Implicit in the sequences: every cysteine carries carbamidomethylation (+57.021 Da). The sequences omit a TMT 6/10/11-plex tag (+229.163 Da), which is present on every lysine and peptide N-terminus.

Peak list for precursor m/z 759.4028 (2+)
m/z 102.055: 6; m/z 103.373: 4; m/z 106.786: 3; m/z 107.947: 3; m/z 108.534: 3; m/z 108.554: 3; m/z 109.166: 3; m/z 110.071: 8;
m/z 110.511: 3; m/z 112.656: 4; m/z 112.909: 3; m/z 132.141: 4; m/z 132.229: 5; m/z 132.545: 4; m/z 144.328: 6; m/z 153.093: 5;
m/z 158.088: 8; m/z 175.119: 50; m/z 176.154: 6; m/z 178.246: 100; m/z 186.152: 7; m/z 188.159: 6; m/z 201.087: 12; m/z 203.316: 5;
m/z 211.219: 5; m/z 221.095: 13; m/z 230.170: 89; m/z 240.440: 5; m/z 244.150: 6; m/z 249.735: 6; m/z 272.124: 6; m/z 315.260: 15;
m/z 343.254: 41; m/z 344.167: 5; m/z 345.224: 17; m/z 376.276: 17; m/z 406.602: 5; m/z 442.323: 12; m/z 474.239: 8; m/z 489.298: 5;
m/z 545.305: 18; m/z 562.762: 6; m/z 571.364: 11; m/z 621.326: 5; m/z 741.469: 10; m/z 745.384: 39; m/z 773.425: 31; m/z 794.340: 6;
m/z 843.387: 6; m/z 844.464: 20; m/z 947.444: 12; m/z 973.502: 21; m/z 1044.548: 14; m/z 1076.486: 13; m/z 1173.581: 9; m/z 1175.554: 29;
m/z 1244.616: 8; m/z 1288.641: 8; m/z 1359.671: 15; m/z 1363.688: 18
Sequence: LVESDAEAEAVR
Confidence: 99%
Mods: only the fixed ones; Elemental formula: C61[13C]4H109N16[15N]O24; Bonds covered: 10 of 11; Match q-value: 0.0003; Protein's organism: Homo sapiens; Measured neutral mass: 1516.791 Da; Residues the ladder does not order: S4-D5
Assigned peaks: immonium E (102.055); y1 (175.119); internal AE (201.087); tag ion (230.170); internal AEA (272.124); a1 (315.260); b1 (343.254); y3 (345.224); b2 (442.323); y5 (545.305); b3 (571.364); y7 (745.384); b5 (773.425); y8-NH3 (843.387); b6 (844.464); y9 (947.444); b7 (973.502); b8 (1044.548); y10 (1076.486); b9 (1173.581); y11 (1175.554); b10 (1244.616)

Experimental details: The sample originates from Homo sapiens. The study measures time-resolved protein secretion of the hepatocyte cell lines HepG2 and HepaRG after acute-phase stimulation with IL1b or IL6, using short serum-free collection windows over several days. It also tests ADAM and matrix metalloprotease inhibitors, such as TAPI-0, for their effect on cell surface shedding. Samples were multiplexed with TMT labels. Conditions of this sample: material: secretome (cell culture supernatant). Cleavage enzyme: trypsin. Spectrometer: Q Exactive.